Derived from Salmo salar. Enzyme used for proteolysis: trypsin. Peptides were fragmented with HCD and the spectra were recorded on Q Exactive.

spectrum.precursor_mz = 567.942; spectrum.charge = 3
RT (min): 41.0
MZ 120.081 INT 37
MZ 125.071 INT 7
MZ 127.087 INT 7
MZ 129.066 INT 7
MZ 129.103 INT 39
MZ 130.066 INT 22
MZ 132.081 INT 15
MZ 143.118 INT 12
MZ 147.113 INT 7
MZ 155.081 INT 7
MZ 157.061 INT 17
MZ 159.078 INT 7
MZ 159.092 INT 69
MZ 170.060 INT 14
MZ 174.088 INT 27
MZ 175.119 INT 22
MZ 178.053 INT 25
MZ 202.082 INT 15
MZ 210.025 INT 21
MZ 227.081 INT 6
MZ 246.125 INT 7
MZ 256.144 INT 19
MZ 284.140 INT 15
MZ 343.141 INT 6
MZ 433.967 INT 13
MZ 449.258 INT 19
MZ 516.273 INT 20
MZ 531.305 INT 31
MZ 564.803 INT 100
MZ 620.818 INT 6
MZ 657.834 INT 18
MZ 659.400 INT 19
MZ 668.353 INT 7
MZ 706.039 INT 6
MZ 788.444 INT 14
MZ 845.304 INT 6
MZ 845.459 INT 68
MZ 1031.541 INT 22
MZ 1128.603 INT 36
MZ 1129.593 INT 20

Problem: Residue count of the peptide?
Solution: Length: 14 residues.

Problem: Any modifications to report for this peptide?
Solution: No, none to report.

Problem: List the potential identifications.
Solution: NSWGEPWGEKGWLR (confident)

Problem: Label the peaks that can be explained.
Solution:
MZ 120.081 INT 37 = ?
MZ 125.071 INT 7 = ?
MZ 127.087 INT 7 = ?
MZ 129.066 INT 7 = ?
MZ 129.103 INT 39 = ?
MZ 130.066 INT 22 = ?
MZ 132.081 INT 15 = ?
MZ 143.118 INT 12 = ?
MZ 147.113 INT 7 = ?
MZ 155.081 INT 7 = ?
MZ 157.061 INT 17 = ?
MZ 159.078 INT 7 = ?
MZ 159.092 INT 69 = imm. W
MZ 170.060 INT 14 = ?
MZ 174.088 INT 27 = a2
MZ 175.119 INT 22 = y1
MZ 178.053 INT 25 = ?
MZ 202.082 INT 15 = b2
MZ 210.025 INT 21 = ?
MZ 227.081 INT 6 = ?
MZ 246.125 INT 7 = ?
MZ 256.144 INT 19 = int(PW-CO)
MZ 284.140 INT 15 = int(PW)
MZ 343.141 INT 6 = ?
MZ 433.967 INT 13 = ?
MZ 449.258 INT 19 = ?
MZ 516.273 INT 20 = y8++
MZ 531.305 INT 31 = y4
MZ 564.803 INT 100 = y9++
MZ 620.818 INT 6 = y10-NH3++
MZ 657.834 INT 18 = y11++
MZ 659.400 INT 19 = y5
MZ 668.353 INT 7 = ?
MZ 706.039 INT 6 = ?
MZ 788.444 INT 14 = y6
MZ 845.304 INT 6 = ?
MZ 845.459 INT 68 = y7
MZ 1031.541 INT 22 = y8
MZ 1128.603 INT 36 = y9
MZ 1129.593 INT 20 = ?

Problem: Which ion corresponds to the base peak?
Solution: m/z 564.803, ion y9++, the last 9 residues (PWGEKGWLR), charge 2+.